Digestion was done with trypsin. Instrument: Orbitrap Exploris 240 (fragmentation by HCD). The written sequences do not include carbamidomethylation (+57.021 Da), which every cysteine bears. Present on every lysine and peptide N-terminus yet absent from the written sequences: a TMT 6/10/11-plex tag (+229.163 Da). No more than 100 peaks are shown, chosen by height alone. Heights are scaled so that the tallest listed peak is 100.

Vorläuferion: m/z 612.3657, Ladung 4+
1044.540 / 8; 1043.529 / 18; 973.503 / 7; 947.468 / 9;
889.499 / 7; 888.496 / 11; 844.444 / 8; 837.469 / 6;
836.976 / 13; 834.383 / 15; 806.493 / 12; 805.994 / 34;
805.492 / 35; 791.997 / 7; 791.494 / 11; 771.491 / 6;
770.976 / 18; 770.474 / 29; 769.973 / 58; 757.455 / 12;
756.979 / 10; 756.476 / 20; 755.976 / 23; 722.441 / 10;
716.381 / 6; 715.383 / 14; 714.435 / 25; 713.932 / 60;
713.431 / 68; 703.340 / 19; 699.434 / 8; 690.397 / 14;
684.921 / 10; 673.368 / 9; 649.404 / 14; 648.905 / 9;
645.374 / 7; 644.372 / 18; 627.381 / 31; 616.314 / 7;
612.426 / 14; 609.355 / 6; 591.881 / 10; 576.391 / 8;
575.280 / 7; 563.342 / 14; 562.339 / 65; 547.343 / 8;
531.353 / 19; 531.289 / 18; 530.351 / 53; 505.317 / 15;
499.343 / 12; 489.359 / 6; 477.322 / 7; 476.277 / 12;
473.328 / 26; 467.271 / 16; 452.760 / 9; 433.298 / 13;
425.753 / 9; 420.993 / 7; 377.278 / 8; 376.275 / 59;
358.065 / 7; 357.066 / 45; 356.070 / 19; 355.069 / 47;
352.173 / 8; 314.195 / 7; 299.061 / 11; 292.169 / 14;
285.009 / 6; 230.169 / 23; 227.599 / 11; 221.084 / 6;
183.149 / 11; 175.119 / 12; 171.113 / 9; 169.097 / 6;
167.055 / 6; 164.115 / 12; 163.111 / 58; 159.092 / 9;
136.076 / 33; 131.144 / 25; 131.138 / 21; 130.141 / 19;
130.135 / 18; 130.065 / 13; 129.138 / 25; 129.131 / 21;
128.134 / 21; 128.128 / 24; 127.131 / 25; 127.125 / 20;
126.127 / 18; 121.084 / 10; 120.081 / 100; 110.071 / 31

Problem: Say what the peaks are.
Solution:
| m/z | ion |
|---|---|
| 376.275 | y1 |
| 505.317 | y2 |
| 562.339 | y3 |
| 690.397 | y4 |
| 547.343 | b3 |
| 591.881 | b9++ |
| 684.921 | b10++ |
| 713.431 | b11++ |
| 769.973 | b12++ |
| 805.492 | b13++ |
| 673.368 | y4-NH3 |
| 531.289 | y8-NH3++ |
| 120.081 | immonium F |
| 159.092 | immonium W |
| 230.169 | cleaved tag |
| 126.127 | reporter ion |
| 127.125 | reporter ion |
| 127.131 | reporter ion |
| 128.128 | reporter ion |
| 128.134 | reporter ion |
| 129.131 | reporter ion |
| 129.138 | reporter ion |
| 130.135 | reporter ion |
| 130.141 | reporter ion |
| 131.138 | reporter ion |
| 131.144 | reporter ion |
| 121.084 | immonium F 13C |
| 377.278 | y1 13C |
| 563.342 | y3 13C |
| 713.932 | b11++ 13C |
| 714.435 | b11++ 13C2 |
| 770.474 | b12++ 13C |
| 770.976 | b12++ 13C2 |
| 805.994 | b13++ 13C |
| 806.493 | b13++ 13C2 |

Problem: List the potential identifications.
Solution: {"AVFVGRPIIWGLAFQGEK": 0.99}

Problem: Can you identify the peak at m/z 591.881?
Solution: It is b9++ at m/z 591.881: the first 9 residues (AVFVGRPII), charge 2+.